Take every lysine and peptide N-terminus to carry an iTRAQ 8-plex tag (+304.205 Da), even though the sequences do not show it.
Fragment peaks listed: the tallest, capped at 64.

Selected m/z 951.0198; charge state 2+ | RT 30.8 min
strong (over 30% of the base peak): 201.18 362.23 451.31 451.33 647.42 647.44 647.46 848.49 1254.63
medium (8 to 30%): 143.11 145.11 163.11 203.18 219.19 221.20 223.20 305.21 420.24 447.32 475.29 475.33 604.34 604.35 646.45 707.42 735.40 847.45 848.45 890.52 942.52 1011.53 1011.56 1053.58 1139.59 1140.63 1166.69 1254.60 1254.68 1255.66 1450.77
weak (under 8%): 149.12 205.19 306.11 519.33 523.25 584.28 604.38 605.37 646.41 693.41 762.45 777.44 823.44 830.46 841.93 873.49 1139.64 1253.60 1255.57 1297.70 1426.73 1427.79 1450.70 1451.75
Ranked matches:
1. GIEMLYQDPVK - 99%
PTMs: only the fixed ones
Formula: C72[13C]14H141N19[15N]2O24S
Precursor mass error: -17.8 ppm
Backbone bonds with an ion: 9 of 10
Measured neutral mass: 1900.025 Da
Identified fragments: b1 362.23, a2 447.32, y1 451.33, b3 604.35, y3 647.44, b4 735.40, b5-18 830.46, b5 848.49, y5-17 873.49, y5 890.52, precursor-17(2+) 942.52, b6 1011.56, y6 1053.58, b7 1139.59, y7 1166.69, b8 1254.63, y8 1297.70, y9 1426.73, b10 1450.77

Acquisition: Source species: Arachis hypogaea. Experimental condition: run type: fraction series; material: shell; extract: high-pH reversed-phase peptide fraction; itraq channels: mixed treatment conditions. The protease here was trypsin. Spectra were acquired on TripleTOF 5600.